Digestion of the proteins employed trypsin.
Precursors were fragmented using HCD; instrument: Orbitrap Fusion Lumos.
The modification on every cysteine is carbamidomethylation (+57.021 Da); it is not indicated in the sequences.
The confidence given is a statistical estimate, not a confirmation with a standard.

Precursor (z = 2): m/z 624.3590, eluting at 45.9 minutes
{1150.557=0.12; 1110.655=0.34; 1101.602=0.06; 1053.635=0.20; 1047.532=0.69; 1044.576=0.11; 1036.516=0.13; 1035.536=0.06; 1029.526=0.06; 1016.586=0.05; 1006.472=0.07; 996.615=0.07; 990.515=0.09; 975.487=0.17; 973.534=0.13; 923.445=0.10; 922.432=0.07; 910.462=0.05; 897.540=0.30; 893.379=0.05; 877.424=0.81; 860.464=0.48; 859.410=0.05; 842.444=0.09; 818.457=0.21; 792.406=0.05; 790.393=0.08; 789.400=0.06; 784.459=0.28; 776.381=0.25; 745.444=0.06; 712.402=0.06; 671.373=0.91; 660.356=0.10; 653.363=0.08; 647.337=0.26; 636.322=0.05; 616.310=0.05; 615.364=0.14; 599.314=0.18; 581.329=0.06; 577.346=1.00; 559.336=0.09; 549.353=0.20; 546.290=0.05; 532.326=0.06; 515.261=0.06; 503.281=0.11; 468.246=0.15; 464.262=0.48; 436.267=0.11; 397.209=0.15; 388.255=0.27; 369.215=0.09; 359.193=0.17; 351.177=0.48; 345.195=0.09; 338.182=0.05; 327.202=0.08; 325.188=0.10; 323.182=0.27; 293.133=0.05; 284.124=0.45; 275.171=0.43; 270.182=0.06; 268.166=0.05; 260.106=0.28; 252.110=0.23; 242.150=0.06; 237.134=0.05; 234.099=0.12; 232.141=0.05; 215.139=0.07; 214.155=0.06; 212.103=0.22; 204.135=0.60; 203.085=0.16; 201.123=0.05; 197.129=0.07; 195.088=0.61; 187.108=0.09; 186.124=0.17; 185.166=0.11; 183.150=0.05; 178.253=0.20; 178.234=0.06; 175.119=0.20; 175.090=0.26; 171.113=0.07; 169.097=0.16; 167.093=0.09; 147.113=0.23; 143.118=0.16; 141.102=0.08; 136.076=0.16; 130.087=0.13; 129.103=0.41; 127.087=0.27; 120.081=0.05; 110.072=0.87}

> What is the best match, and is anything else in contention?
1. HGGVLLPADLAGK, probability 0.99

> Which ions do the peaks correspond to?
577.346 b6 | 671.373 y7 | 110.072 imm(H) | 195.088 b2 | 204.135 y2 | 351.177 b4 | 464.262 b5 | 860.464 b9 | 284.124 int PAD | 275.171 y3 | 129.103 y1-H2O | 1110.655 y12 | 897.540 y9 | 784.459 y8 | 323.182 a4 | 388.255 y4 | 252.110 b3 | 147.113 y1 | 549.353 a6 | 1053.635 y11 | 186.124 y2-H2O | 169.097 int PA | 468.246 int PADLA | 397.209 int LPAD | 615.364 prec-H2O^2 | 130.087 y1-NH3 | 973.534 b10 | 234.099 b3-H2O | 503.281 y5 | 1044.576 b11 | 436.267 a5 | 842.444 b9-H2O | 559.336 b6-H2O | 187.108 y2-NH3 | 167.093 a2 | 327.202 int GGVL | 141.102 int PA-CO | 653.363 y7-H2O | 996.615 y10 | 1101.602 b12 | 745.444 b8 | 270.182 int GVL | 242.150 int LAG | 1016.586 a11